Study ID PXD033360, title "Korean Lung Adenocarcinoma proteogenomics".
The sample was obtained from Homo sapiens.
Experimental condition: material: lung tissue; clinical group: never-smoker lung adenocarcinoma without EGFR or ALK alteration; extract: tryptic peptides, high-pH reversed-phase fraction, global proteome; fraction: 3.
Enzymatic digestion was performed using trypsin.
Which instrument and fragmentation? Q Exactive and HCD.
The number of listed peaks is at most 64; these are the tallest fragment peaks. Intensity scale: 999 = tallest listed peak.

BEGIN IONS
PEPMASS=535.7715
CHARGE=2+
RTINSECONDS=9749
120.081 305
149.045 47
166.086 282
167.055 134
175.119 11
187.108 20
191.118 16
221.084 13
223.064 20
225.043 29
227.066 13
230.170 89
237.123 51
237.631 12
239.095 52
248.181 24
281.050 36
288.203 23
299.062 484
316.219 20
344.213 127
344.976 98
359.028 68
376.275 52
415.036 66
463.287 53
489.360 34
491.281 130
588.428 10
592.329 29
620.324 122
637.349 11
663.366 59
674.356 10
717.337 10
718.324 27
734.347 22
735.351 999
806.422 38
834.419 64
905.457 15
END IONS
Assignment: [TMT6plex]-NFEDVAF (prob. 0.99)
Molecular formula: C47[13C]4H72N9[15N]O15
Calculated monoisotopic mass: 1069.5283 Da
Error: +0.1 ppm
Explained intensity: 63%
Bond coverage: 6 of 6
Organism: Homo sapiens
Observed mass: 1069.528 Da
Stretches of unproven order: none
Identified fragments: 120.081: F immonium, 166.086: y1, 230.170: whole tag, 237.123: y2, 316.219: a1, 344.213: b1, 463.287: a2, 491.281: b2, 592.329: a3, 620.324: b3, 717.337: b4-H2O, 718.324: b4-NH3, 735.351: b4, 806.422: a5, 834.419: b5, 905.457: b6